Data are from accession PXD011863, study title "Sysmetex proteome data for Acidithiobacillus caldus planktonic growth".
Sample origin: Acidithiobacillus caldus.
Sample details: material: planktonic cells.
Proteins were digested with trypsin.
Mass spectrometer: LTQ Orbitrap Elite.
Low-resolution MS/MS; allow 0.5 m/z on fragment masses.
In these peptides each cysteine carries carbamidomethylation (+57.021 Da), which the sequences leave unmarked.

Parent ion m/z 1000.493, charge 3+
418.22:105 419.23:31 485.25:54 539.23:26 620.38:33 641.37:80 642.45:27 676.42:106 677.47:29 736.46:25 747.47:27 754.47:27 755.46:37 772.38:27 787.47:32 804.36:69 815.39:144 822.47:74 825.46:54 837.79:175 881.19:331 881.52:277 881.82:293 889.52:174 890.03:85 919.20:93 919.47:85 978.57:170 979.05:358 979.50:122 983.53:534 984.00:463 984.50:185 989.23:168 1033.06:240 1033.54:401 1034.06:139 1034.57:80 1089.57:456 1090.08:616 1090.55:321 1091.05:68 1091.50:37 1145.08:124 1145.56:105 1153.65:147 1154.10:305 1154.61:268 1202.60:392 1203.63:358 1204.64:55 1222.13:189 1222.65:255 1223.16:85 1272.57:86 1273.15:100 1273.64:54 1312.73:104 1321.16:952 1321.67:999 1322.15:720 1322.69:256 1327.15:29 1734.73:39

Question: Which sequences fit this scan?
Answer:
#1 SGTLPTHQIVGMGAAAELAVQSMESDSRR, probability 99%

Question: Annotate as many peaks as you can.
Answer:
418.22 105 y3
419.23 31 y3 isotope
485.25 54 ?
539.23 26 ?
620.38 33 y5
641.37 80 ?
642.45 27 ?
676.42 106 ?
677.47 29 ?
736.46 25 ?
747.47 27 ?
754.47 27 y13^2+
755.46 37 ?
772.38 27 ?
787.47 32 ?
804.36 69 b8-H2O
815.39 144 y23^3+
822.47 74 b8
825.46 54 y15^2+
837.79 175 ?
881.19 331 y25^3+
881.52 277 ?
881.82 293 ?
889.52 174 y17^2+
890.03 85 ?
919.20 93 y26^3+
919.47 85 ?
978.57 170 ?
979.05 358 ?
979.50 122 ?
983.53 534 y19^2+
984.00 463 ?
984.50 185 ?
989.23 168 ?
1033.06 240 y20^2+
1033.54 401 ?
1034.06 139 ?
1034.57 80 ?
1089.57 456 y21^2+
1090.08 616 ?
1090.55 321 ?
1091.05 68 ?
1091.50 37 ?
1145.08 124 ?
1145.56 105 ?
1153.65 147 y22^2+
1154.10 305 ?
1154.61 268 ?
1202.60 392 ?
1203.63 358 ?
1204.64 55 ?
1222.13 189 y23^2+
1222.65 255 b12
1223.16 85 ?
1272.57 86 y24^2+
1273.15 100 ?
1273.64 54 ?
1312.73 104 ?
1321.16 952 y25^2+
1321.67 999 ?
1322.15 720 ?
1322.69 256 ?
1327.15 29 ?
1734.73 39 b18

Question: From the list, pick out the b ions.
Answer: b8, b12 and b18.